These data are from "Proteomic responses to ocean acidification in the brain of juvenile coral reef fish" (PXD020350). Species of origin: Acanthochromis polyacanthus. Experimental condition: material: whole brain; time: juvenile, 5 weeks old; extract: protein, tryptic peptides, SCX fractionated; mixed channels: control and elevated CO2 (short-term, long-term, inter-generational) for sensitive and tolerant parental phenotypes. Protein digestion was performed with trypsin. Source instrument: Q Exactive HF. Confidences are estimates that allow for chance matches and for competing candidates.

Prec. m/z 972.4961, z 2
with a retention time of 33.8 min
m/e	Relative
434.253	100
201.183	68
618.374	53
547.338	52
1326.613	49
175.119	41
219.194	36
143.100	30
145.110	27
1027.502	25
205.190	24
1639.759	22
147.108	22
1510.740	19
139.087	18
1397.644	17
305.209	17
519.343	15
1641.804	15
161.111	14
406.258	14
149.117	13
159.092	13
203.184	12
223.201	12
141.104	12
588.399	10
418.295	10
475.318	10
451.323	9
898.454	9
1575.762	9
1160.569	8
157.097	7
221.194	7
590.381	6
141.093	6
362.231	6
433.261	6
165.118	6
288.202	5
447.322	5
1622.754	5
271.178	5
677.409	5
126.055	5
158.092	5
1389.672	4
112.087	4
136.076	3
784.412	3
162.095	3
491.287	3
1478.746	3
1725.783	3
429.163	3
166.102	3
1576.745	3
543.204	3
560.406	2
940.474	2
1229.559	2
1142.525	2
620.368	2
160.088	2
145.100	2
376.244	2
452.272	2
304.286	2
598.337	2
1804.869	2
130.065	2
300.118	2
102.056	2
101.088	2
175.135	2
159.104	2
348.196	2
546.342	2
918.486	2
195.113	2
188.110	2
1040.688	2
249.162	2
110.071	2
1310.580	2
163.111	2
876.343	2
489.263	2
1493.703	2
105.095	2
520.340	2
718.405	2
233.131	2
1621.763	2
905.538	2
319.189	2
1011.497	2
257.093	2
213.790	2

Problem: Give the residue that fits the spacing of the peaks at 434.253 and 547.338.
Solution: Gap of 113.085 observed, consistent with residue mass 113.084 for leucine or isoleucine (L/I).

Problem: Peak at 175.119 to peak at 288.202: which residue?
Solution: The residue matching the gap of 113.083 is leucine or isoleucine (L/I), residue mass 113.084.

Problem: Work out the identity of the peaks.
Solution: imm. E (102.056), imm. R-NH3 (112.087), imm. Y (136.076), y1-NH3+ (158.092), imm. W (159.092), y1+ (175.119), y2-NH3+ (271.178), y2+ (288.202), internal PSD (300.118), a1+ (406.258), internal PSDE (429.163), b1+ (434.253), a2+ (519.343), internal PSDEN (543.204), b2+ (547.338), a3+ (590.381), y4+ (598.337), b3+ (618.374), y5+ (784.412), y6+ (898.454), y7+ (1027.502), y8+ (1142.525), b8+ (1160.569), y9+ (1229.559), y10+ (1326.613), y11+ (1397.644), b10+ (1493.703), y12+ (1510.740), b11-NH3+ (1639.759)

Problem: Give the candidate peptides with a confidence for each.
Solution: {"(itraq8)-ELAPSDENWFYIR": "99%"}

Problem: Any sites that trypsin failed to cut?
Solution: No, none.